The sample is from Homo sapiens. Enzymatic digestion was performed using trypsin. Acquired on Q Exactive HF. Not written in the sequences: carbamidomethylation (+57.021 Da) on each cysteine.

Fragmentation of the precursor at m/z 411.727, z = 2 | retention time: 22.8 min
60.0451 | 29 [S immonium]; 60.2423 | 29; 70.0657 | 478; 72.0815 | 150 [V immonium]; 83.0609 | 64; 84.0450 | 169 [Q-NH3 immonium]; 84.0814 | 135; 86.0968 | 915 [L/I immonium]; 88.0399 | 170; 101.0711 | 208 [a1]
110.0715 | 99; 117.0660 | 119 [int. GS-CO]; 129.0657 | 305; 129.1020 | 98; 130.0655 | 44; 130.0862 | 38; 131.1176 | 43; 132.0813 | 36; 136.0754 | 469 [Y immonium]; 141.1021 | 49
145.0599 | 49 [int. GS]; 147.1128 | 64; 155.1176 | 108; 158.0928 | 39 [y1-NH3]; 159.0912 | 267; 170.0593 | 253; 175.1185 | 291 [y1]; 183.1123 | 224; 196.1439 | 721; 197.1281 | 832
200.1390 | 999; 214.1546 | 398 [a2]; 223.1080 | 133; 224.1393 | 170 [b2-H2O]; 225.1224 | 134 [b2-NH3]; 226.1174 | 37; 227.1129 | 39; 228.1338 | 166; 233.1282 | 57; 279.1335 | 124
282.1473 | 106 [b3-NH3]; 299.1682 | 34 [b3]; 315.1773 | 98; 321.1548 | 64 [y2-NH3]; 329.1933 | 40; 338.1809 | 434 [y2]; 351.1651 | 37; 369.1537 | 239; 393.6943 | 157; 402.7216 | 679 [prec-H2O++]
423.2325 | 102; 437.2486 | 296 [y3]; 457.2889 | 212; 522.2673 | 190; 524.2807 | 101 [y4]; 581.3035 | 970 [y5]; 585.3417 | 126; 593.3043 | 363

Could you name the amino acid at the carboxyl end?
R = arginine.

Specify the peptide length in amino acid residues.
A total of 7 residues.

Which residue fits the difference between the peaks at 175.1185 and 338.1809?
The peaks are 163.0624 apart, matching tyrosine (Y) with residue mass 163.0633.

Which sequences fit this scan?
  QIGSVYR (almost certain)

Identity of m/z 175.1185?
m/z 175.1185 is labelled y1, which refers to the last residue (R), charge 1+.

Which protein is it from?
Histidine-rich glycoprotein (HRG, P04196), residues 454 to 460.

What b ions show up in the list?
b3.